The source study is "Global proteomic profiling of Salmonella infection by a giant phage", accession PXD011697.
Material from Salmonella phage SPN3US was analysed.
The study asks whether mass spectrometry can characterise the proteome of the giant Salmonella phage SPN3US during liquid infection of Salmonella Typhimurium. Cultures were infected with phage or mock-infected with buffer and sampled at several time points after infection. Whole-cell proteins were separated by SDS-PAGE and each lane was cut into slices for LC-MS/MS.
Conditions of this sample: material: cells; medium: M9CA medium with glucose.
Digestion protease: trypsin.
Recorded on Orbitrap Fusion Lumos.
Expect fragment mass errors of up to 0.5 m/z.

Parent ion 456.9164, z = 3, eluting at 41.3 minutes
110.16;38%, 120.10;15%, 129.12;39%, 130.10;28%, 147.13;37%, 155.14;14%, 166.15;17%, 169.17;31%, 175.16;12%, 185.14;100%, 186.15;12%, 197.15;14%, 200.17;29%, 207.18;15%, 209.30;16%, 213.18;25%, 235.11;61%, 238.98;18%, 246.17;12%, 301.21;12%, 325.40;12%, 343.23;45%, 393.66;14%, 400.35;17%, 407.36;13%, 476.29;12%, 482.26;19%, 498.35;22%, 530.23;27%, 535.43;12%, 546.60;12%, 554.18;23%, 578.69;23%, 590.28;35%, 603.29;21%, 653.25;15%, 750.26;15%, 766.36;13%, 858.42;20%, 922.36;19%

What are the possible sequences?
LVPHATM(ox)PYPVK 99%

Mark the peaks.
110.16 -> immonium H, 129.12 -> y1-H2O+, 147.13 -> y1+, 185.14 -> a2+, 213.18 -> b2+, 246.17 -> y2+, 301.21 -> b6-H2O++, 343.23 -> y3+, 530.23 -> y9++, 578.69 -> y10++, 603.29 -> y5+, 750.26 -> y6+, 766.36 -> b7+, 922.36 -> y8+

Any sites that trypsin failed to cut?
None.

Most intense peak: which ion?
The signal at m/z 185.14 corresponds to a2+, namely the first 2 residues (LV), charge 1+, minus CO.

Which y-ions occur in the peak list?
y1, y2, y3, y5, y6, y8, y9 and y10.

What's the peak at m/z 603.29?
m/z 603.29, ion y5+, the last 5 residues (PYPVK), charge 1+.